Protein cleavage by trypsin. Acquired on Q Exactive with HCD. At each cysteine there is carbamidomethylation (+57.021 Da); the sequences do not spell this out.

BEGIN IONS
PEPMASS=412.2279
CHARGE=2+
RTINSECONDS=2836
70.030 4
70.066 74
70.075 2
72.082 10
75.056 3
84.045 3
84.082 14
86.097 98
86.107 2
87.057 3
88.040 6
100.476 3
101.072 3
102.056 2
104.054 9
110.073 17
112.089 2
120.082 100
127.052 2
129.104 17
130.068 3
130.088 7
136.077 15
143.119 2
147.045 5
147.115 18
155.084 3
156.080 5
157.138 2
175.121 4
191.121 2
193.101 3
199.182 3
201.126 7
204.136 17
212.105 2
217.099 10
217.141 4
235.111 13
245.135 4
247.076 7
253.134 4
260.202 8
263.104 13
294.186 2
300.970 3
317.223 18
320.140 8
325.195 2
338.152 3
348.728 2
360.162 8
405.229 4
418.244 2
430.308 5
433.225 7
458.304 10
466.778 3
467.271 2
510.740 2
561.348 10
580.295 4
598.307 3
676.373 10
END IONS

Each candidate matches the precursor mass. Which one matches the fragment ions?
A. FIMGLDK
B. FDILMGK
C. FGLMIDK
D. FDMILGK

Answer: D
A count of matched b and y ions gives 2 for A, 5 for B, 2 for C and 7 for D.

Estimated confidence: high, 99%
Interpreted peaks: y1 147.115; y2 204.136; y3 317.223; y4 430.308; y5 561.348; y6 676.373; b2 263.104; y1-H2O 129.104; y1-NH3 130.088; a2 235.111; MI-CO internal 217.141; MI internal 245.135; DM internal 247.076; DMI internal 360.162; imm(K-NH3) 84.082; imm(L/I) 86.097; imm(D) 88.040; imm(M) 104.054; imm(F) 120.082